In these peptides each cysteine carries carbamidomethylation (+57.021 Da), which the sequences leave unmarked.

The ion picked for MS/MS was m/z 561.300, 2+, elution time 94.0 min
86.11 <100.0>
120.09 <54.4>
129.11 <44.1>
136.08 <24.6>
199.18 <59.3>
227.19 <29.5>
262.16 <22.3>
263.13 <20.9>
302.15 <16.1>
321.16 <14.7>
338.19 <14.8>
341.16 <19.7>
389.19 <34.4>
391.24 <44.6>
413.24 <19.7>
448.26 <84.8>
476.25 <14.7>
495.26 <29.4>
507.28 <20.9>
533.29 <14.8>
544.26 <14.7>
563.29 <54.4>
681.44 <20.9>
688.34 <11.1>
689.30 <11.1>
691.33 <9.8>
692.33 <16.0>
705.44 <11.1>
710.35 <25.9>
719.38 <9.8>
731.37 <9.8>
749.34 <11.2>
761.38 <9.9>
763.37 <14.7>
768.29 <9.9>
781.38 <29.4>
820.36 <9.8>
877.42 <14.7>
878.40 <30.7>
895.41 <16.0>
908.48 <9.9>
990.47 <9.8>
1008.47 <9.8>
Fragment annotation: 391.24 -> y3; 448.26 -> y4; 563.29 -> y5; 710.35 -> y6; 781.38 -> y7; 895.41 -> y8; 731.37 -> b7; 878.40 -> y8-NH3; 199.18 -> a2; 302.15 -> internal GPF
Suggested sequence: LLNAFN(deam)GPFK (confidence 0.99)
Modified residues: deamidation on N6
Share of listed intensity explained: 35%
Bond coverage: 6 of 9
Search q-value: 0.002
Measured neutral mass: 1120.585 Da

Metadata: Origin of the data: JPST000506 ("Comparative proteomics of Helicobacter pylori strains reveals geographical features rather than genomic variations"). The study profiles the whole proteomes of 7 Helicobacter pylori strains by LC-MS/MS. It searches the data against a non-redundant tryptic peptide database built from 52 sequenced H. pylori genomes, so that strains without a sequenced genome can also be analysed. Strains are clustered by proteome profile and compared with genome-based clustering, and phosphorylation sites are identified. Sample conditions: organism: Helicobacter pylori. The sample was digested using trypsin.